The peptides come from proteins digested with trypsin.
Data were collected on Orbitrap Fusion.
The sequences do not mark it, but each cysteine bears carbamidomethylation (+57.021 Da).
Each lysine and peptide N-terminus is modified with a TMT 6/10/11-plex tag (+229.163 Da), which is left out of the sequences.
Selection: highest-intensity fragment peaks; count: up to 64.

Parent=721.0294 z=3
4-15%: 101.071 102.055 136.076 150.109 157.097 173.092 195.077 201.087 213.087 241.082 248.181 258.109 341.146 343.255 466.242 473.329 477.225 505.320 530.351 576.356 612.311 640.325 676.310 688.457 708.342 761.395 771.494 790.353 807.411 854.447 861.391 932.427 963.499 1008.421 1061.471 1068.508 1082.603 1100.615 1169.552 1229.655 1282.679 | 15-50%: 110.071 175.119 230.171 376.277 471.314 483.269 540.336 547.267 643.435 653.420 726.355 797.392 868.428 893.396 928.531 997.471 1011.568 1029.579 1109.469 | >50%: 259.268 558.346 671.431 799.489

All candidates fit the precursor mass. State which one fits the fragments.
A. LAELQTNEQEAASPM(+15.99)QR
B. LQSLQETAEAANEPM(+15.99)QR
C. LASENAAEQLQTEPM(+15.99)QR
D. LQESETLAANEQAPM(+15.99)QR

B, that is, LQSLQETAEAANEPM(+15.99)QR. Ion types: b and y; matched: 3 for A, 16 for B, 4 for C and 4 for D.

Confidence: 0.99
Annotation:
175.119 y1 +R
547.267 y4 +PM(+15.99)Q
676.310 y5 +E
790.353 y6 +N
861.391 y7 +A
932.427 y8 +A
1061.471 y9 +E
343.255 b1 +L
471.314 b2 +Q
558.346 b3 +S
671.431 b4 +L
799.489 b5 +Q
928.531 b6 +E
1029.579 b7 +T
1100.615 b8 +A
1229.655 b9 +E
483.269 y4-CH4SO
612.311 y5-CH4SO
726.355 y6-CH4SO
797.392 y7-CH4SO
868.428 y8-CH4SO
997.471 y9-CH4SO
1068.508 y10-CH4SO
1169.552 y11-CH4SO
540.336 b3-H2O
653.420 b4-H2O
1011.568 b7-H2O
1082.603 b8-H2O
1282.679 b10-H2O
530.351 a3
643.435 a4
771.494 a5
173.092 int(TA)
201.087 int(AE)
258.109 int(QE)
341.146 int(NEP)
101.071 immonium Q
102.055 immonium E
230.171 cleaved tag